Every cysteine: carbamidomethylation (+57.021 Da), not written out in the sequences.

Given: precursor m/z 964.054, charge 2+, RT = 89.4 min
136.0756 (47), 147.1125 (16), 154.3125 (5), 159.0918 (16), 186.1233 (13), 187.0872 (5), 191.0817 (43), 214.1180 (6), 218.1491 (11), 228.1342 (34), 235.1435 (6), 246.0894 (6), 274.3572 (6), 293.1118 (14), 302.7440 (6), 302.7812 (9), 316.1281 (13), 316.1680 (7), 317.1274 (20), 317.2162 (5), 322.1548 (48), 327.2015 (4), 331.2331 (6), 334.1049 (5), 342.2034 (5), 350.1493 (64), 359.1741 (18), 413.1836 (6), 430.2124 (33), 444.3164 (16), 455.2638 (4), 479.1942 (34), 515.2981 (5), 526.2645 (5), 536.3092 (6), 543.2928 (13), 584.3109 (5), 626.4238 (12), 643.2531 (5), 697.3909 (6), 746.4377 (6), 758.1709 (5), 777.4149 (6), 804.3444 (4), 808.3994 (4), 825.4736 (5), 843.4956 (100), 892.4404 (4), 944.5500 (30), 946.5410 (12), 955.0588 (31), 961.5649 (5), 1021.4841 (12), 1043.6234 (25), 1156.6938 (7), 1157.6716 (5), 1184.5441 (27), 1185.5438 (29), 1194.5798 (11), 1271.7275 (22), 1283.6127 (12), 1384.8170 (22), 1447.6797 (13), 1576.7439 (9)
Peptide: INMAILDIVTPPLFELK - 0.99
Modifications: none | Elemental formula: C91H151N19O24S | Calculated monoisotopic mass: 1926.0900 Da | Bond coverage: 12 of 16 | Organism: Drosophila melanogaster | Stretches of unproven order: I1-N2, P12-L13, F14-L16
Fragment assignments: y7 = 843.4956, b2 = 228.1342, b4 = 430.2124, precursor-H2O++ = 955.0588, y8 = 944.5500, y9 = 1043.6234, y12 = 1384.8170, y11 = 1271.7275, internal NMA = 317.1274, b3 = 359.1741, y1 = 147.1125, b5 = 543.2928, y10 = 1156.6938, internal MAI = 316.1680, y6 = 746.4377, b4-NH3 = 413.1836, y4 = 536.3092, internal PPLFEL = 697.3909, a5 = 515.2981, internal ILD = 342.2034, internal PPLFE = 584.3109, b5-NH3 = 526.2645, y7-H2O = 825.4736, internal PPLF = 455.2638
Probably co-isolated: YWEYVYEDSMDLIAK/2 at m/z 962.94, with y2 = 218.1491, y3 = 331.2331, b2 = 350.1493, y4 = 444.3164, b3 = 479.1942, y7 = 777.4149, y8 = 892.4404, y9 = 1021.4841, y10 = 1184.5441, y11 = 1283.6127

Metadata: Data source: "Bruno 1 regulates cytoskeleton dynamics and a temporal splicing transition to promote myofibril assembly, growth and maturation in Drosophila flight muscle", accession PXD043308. Material from Drosophila melanogaster was analysed. The sample: material: flight muscle. Digested with trypsin. The instrument was Q Exactive HF, and the fragmentation method was HCD.